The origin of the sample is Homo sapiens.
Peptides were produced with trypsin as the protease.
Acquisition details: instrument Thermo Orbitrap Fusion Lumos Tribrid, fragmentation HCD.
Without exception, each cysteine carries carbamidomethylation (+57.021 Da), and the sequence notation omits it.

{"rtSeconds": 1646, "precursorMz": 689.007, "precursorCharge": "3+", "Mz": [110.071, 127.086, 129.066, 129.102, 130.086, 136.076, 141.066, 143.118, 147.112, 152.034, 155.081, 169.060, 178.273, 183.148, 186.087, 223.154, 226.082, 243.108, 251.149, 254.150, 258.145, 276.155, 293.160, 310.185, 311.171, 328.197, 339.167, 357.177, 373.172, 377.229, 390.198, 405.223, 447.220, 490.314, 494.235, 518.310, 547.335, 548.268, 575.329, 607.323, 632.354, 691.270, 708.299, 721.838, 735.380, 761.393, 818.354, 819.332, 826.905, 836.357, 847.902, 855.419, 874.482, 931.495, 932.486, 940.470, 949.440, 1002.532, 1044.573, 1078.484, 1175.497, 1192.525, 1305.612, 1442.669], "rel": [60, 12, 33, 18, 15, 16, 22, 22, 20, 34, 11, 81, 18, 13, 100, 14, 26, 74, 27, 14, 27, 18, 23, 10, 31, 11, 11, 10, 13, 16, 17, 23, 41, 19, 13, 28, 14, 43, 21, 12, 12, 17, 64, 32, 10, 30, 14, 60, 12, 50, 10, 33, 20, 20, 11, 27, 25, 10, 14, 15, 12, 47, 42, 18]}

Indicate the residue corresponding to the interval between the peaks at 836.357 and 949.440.
A difference of 113.083 is observed; it matches leucine or isoleucine (L/I), residue mass 113.084.

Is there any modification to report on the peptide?
No, none to report.

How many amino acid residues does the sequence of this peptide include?
Its length is 19 residues.

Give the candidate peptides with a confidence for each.
#1 GQGIGPIHLNEIQCTGNEK, 0.99

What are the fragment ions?
110.071	Imm-H
127.086	internal GP-CO
129.102	y1-H2O
130.086	y1-NH3
147.112	y1
155.081	internal GP
169.060	b2-NH3
186.087	b2
223.154	internal IH-CO
226.082	b3-NH3
243.108	b3
251.149	internal IH
258.145	y2-H2O
276.155	y2
339.167	b4-NH3
357.177	internal LNE
373.172	y3-NH3
390.198	y3
405.223	internal GPIH
447.220	y4
494.235	internal HLNE
548.268	y5
575.329	internal PIHLN
691.270	y6-NH3
708.299	y6
721.838	y12(2+)
819.332	y7-NH3
826.905	y14(2+)
836.357	y7
855.419	y15(2+)
940.470	y17(2+)
949.440	y8
1078.484	y9
1175.497	y10-NH3
1192.525	y10
1305.612	y11
1442.669	y12

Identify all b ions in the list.
b2 and b3.

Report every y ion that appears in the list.
y1, y2, y3, y4, y5, y6, y7, y8, y9, y10, y11, y12, y14, y15 and y17.